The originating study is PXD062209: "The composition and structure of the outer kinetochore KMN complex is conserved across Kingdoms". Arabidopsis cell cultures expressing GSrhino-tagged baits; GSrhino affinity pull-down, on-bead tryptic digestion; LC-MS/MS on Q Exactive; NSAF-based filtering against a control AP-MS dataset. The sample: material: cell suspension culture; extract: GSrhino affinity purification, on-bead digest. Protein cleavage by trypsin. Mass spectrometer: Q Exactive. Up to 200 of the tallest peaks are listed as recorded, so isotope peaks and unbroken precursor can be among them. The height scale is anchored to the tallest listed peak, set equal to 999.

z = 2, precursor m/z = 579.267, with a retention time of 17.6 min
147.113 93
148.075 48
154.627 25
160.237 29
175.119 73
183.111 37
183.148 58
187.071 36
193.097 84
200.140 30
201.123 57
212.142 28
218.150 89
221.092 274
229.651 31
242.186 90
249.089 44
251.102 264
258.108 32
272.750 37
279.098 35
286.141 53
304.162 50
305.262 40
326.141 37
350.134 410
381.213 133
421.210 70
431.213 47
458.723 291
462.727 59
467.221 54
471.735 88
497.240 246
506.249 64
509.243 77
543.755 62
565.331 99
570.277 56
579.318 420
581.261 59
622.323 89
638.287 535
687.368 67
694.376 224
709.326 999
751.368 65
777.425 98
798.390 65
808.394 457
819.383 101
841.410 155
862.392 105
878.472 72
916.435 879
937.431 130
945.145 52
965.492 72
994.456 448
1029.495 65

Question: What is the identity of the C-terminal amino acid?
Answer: R (arginine).

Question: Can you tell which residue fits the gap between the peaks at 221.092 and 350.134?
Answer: The step is 129.042; glutamate (E) has residue mass 129.043 and matches it.

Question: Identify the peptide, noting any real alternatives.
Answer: YGEVAGNYER (confidence 99%)

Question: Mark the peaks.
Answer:
175.119: y1
187.071: internal GE
193.097: a2
221.092: b2
286.141: internal GEV
304.162: y2
350.134: b3
467.221: y3
581.261: y4
638.287: y5
709.326: y6
808.394: y7
937.431: y8
994.456: y9

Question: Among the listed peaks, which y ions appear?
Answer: y1, y2, y3, y4, y5, y6, y7, y8 and y9.

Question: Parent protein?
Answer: (thale cress) hypothetical protein (AT9943_LOCUS12656, A0A7G2ERA6), residues 492 to 501.

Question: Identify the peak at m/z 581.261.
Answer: m/z 581.261, ion y4, the last 4 residues (NYER), charge 1+.